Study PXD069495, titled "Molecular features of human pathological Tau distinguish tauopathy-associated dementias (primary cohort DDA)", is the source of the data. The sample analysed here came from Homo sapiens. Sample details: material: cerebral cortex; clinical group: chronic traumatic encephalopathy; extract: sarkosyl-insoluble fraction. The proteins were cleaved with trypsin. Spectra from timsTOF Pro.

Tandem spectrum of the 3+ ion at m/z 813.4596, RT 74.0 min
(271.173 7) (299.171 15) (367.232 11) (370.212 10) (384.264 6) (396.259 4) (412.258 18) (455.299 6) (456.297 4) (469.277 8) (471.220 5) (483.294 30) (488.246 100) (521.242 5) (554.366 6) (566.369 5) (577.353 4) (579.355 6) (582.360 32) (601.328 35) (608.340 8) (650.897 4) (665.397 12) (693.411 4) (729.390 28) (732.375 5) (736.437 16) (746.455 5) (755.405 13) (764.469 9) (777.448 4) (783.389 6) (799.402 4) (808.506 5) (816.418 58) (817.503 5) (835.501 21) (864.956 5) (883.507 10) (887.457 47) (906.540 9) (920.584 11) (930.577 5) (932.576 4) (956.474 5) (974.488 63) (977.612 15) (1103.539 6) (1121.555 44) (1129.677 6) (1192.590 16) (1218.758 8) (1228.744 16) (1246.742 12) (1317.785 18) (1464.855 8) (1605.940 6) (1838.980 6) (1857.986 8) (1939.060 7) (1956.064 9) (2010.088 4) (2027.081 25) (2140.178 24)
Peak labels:
m/z 488.246: y4
m/z 601.328: y5 +I
m/z 729.390: y6 +Q
m/z 816.418: y7 +S
m/z 887.457: y8 +A
m/z 974.488: y9 +S
m/z 1121.555: y10 +F
m/z 1192.590: y11 +A
m/z 864.956: y17++
m/z 1956.064: y19 +VK
m/z 2027.081: y20 +A
m/z 2140.178: y21 +L
m/z 299.171: b4
m/z 412.258: b5 +L
m/z 483.294: b6 +A
m/z 582.360: b7 +V
m/z 920.584: b10 +KPL
m/z 977.612: b11 +G
m/z 1246.742: b14 +PTA
m/z 1317.785: b15 +A
m/z 1464.855: b16 +F
m/z 471.220: y4-NH3
m/z 799.402: y7-NH3
m/z 956.474: y9-H2O
m/z 1103.539: y10-H2O
m/z 1838.980: y18-H2O
m/z 579.355: b13-H2O++
m/z 1228.744: b14-H2O
m/z 455.299: a6
m/z 554.366: a7
m/z 1218.758: a14
m/z 396.259: int AVKP
Candidates: {"GGALLAVKPLGPTAAFSASQIPSER": "99%"}
Mods: none; Theoretical neutral mass: 2437.3329 Da; Error: +9.9 ppm; Cleavages seen: 15 of 24; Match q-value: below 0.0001; Neutral mass: 2437.357 Da; Residues whose order the peaks leave open: G1-L4, P9-L10, P12-A14, P22-R25